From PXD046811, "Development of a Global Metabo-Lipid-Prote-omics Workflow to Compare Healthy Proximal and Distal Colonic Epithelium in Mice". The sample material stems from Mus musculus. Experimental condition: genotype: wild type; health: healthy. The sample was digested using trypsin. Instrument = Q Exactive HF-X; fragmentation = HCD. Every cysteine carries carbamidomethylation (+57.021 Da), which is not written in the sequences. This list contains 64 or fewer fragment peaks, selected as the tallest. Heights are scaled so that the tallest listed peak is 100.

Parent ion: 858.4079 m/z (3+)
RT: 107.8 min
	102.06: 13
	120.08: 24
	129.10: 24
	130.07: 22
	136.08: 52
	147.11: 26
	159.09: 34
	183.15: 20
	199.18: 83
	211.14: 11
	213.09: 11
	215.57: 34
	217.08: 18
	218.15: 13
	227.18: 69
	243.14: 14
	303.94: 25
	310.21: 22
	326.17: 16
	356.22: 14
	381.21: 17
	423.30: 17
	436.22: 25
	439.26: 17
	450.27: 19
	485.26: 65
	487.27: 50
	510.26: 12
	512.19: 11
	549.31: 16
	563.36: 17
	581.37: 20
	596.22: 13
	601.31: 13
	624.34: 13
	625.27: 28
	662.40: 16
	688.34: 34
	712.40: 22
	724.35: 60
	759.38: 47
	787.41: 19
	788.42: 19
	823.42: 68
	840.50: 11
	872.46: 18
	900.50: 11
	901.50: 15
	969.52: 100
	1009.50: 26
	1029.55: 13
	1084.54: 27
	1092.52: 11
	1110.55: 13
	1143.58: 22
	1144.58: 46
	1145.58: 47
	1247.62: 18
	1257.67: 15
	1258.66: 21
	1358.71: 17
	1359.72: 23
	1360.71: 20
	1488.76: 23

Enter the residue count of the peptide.
22 amino acid residues.

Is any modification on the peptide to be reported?
No reportable modification.

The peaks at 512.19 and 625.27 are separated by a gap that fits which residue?
Observed 113.08, residue mass 113.08, matched to leucine or isoleucine (L/I).

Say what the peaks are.
147.11	y1 +K
487.27	y4 +PGW
601.31	y5 +N
688.34	y6 +S
759.38	y7 +A
872.46	y8 +L
969.52	y9 +P
485.26	y9^2+
1084.54	y10 +D
1247.62	y11 +Y
512.19	b4
625.27	b5 +L
724.35	b6 +V
823.42	b7 +V
1009.50	b8 +W
1110.55	b9 +T
1092.52	b19^2+
129.10	y1-18
183.15	internal PL-28
211.14	internal PL
213.09	internal DP
217.08	internal SE
326.17	internal DPL
102.06	immonium E
136.08	immonium Y
159.09	immonium W

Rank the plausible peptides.
DMQHLVVWTSEYDPLASNPGWK (99%)

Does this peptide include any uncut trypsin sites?
It has none.

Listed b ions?
b4, b5, b6, b7, b8, b9 and b19.

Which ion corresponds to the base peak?
That peak, m/z 969.52, is y9: the last 9 residues (PLASNPGWK), charge 1+.